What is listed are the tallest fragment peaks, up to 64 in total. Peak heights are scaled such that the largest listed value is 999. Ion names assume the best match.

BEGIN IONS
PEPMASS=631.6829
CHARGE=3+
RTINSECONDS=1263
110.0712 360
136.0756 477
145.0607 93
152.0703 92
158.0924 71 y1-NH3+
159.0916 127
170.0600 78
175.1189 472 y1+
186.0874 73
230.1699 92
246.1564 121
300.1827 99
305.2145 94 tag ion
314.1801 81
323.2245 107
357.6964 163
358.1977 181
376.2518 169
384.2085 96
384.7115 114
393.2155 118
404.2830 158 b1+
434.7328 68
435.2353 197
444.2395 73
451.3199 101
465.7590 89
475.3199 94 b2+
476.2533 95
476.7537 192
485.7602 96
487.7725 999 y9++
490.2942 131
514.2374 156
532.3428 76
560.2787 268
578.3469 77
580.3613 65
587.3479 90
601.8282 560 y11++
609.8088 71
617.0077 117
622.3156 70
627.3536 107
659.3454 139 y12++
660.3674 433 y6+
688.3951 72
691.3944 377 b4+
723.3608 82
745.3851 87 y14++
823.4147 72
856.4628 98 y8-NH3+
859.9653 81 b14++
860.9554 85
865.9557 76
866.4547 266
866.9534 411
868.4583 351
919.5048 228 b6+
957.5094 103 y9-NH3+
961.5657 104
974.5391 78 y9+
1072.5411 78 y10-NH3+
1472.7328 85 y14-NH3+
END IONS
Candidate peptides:
#1 [TMTpro]-VATDLDTGRPSTTVR 0.99
Modified residues: a TMTpro tag on the N-terminus
Precursor mass error: -1.0 ppm
Explained intensity: 40%
Backbone bonds with an ion: 7 of 14
From protein: Desmoglein-1 (DSG1, Q02413)
Residues: 408-422
Species: Homo sapiens
Measured neutral mass: 1892.027 Da
Peptide ends: one end was not made by the enzyme
Order not shown by the fragments: L5-D6, T7-R9, P10-V14

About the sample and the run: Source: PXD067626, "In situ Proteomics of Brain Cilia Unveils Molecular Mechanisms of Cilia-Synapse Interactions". Biological source: Mus musculus. Experimental condition: extract: streptavidin-enriched biotinylated proteins; fraction: fraction 4. The enzyme used for digestion was trypsin. Tandem mass spectra were obtained by HCD.